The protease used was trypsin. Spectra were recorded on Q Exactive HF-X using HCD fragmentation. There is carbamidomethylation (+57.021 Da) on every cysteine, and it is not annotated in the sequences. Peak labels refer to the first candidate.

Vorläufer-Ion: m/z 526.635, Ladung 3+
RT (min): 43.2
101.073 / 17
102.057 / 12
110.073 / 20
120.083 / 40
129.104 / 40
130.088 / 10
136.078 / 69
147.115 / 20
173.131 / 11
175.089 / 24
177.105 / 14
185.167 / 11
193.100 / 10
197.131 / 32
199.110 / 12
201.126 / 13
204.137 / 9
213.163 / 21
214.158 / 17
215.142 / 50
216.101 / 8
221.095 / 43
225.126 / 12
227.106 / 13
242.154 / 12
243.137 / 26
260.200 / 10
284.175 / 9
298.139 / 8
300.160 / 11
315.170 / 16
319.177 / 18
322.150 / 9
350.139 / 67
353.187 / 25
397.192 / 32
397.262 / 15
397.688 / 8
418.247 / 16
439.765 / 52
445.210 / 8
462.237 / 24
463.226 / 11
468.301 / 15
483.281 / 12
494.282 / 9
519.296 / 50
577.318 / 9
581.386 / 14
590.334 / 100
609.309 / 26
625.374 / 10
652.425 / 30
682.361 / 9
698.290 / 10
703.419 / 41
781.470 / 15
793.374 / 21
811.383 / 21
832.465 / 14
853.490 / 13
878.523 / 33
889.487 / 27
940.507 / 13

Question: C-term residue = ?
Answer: Lysine, K.

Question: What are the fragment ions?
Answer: 101.073 a1, 102.057 E immonium, 110.073 H immonium, 129.104 y1-H2O, 130.088 y1-NH3, 147.115 y1, 214.158 a2, 225.126 b2-NH3, 242.154 b2, 260.200 y2, 353.187 b3-NH3, 397.262 y3, 439.765 y8^2+, 468.301 y4, 483.281 y9^2+, 494.282 b5-H2O, 581.386 y5, 652.425 y6, 682.361 b7-H2O, 781.470 y7, 878.523 y8

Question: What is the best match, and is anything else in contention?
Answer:
* QLQAATSPEALAHLK | 99%

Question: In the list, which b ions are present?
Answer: b2.

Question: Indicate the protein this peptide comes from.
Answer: MFS transporter (CNY62_11115, A0A1D2KWD8, Brochothrix thermosphacta), residues 438 to 452.